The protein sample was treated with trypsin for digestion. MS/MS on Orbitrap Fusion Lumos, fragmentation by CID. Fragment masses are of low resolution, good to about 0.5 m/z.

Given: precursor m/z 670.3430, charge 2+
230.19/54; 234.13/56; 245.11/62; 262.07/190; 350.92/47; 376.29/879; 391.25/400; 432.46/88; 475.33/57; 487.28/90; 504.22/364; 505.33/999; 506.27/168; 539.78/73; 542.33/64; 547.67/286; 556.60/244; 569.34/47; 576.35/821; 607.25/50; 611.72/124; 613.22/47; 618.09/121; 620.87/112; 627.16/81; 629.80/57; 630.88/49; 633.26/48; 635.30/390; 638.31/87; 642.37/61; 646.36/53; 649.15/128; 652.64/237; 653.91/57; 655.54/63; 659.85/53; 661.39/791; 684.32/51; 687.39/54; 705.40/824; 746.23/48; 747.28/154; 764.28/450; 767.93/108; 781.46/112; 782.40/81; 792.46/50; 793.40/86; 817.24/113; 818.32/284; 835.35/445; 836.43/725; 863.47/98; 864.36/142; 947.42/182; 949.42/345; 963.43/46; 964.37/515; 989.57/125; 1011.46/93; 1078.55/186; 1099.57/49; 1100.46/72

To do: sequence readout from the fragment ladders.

The neutral mass is 1338.671 Da for the 2+ precursor at m/z 670.3430.

y ladder (C-terminus first), start = water + proton (19.018):
y1 376.29: +357.27 = K(+229.16)
y2 505.33: +129.04 = E
y3 576.35: +71.02 = A
y4 705.40: +129.05 = E
y5 836.43: +131.03 = M
y6 949.42: +112.99 = L/I
y7 1078.55: +129.13 = E
Remainder from the last y ion to MH+: 261.13 = a gap (could be C(+57.02) + T, or F + N, or M(+15.99) + N, in either order)

For the b series, read from the N-terminus and start from a proton (1.007):
b2 262.07: +261.06 = a gap (could be C(+57.02) + T, or F + N, or M(+15.99) + N, in either order)
b3 391.25: +129.18 = E
b4 504.22: +112.97 = L/I
b5 635.30: +131.08 = M
b6 764.28: +128.98 = E
b7 835.35: +71.07 = A
b8 964.37: +129.02 = E
Spacing between the final b ion and MH+ minus water: 357.30 = K(+229.16)

That gives [261.06 Da]ELMEAEK[+229.1629]; these steps do not settle the rest. Mass does not tell L from I, so L stands for either.

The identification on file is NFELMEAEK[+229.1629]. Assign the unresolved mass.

261.06 Da is NF, whose residues add up to 261.111.
Its calculated mass is 1338.669 Da, and the precursor gives 1338.671.

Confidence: near certain
Peaks accounted for:
- a2+, 234.13
- b2-NH3+, 245.11
- b2+, 262.07
- y1+, 376.29
- b3+, 391.25
- y6++, 475.33
- y2-H2O+ or b4-NH3+, 487.28
- b4+, 504.22
- y2+, 505.33
- y2+ 13C, 506.27
- y7++, 539.78
- y3+, 576.35
- a5+, 607.25
- y8++, 613.22
- b5+, 635.30
- precursor-H2O++, 661.39
- y4-H2O+, 687.39
- y4+, 705.40
- b6-H2O+, 746.23
- b6-NH3+, 747.28
- b6+, 764.28
- b7-NH3+, 818.32
- b7+, 835.35
- y5+, 836.43
- b8-NH3+, 947.42
- y6+, 949.42
- b8+, 964.37
- y7+, 1078.55